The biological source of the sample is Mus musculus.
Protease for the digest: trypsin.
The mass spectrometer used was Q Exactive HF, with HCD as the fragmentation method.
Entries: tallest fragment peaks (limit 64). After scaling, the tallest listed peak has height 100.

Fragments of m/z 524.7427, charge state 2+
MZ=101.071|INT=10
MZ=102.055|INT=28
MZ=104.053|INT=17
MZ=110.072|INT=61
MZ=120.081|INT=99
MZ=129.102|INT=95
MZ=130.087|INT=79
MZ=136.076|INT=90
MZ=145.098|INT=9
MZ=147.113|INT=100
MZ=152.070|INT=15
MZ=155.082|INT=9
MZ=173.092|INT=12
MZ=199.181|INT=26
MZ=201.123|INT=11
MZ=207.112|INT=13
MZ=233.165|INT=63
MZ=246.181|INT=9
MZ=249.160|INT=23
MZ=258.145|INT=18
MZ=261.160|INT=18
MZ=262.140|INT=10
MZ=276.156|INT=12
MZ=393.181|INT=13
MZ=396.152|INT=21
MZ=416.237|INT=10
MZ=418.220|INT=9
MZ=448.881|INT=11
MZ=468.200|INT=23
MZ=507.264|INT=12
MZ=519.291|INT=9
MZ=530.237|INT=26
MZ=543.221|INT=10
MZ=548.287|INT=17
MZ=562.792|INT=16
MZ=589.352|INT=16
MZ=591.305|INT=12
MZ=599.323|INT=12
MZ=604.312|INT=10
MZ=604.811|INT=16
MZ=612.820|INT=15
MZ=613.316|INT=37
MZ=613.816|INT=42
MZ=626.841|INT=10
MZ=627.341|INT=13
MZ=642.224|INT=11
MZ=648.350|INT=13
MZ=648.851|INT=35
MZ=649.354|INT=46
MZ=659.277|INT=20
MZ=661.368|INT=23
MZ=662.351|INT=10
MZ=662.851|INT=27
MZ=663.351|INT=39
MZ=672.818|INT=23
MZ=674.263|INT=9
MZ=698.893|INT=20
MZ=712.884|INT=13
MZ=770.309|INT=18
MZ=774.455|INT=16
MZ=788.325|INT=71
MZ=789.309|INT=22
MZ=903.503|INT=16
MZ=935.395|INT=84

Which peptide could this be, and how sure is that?
IFEEHMDK
Conf.: high, 99%

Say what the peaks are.
102.055 (E immonium), 104.053 (M immonium), 110.072 (H immonium), 120.081 (F immonium), 129.102 (y1-H2O), 130.087 (y1-NH3), 147.113 (y1), 233.165 (a2), 261.160 (b2), 262.140 (y2), 393.181 (y3), 396.152 (internal-EEH), 468.200 (y7++), 530.237 (y4), 543.221 (internal-FEEH), 659.277 (y5), 770.309 (y6-H2O), 788.325 (y6), 935.395 (y7)